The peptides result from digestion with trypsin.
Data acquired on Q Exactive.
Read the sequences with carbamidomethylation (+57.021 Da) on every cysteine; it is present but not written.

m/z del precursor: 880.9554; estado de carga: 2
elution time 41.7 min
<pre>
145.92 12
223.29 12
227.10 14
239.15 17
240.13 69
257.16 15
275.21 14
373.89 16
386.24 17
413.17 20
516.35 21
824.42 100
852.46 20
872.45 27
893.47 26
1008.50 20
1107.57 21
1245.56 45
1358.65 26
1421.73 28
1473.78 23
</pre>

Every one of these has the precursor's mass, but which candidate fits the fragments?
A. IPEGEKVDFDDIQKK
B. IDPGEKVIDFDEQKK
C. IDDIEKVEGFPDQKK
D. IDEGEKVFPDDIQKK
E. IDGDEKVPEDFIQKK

A fits best. In terms of matched b and y ions, the counts are 9 for A, 3 for B, 3 for C, 5 for D and 5 for E.

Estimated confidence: 99%
Peak assignments: 227.10 is int. PE | 257.16 is int. QK | 275.21 is y2 | 386.24 is y3-NH3 | 413.17 is int. PEGE | 516.35 is y4 | 824.42 is y14^2 | 893.47 is y7 | 1008.50 is y8 | 1107.57 is y9 | 1245.56 is b11 | 1358.65 is b12 | 1421.73 is y12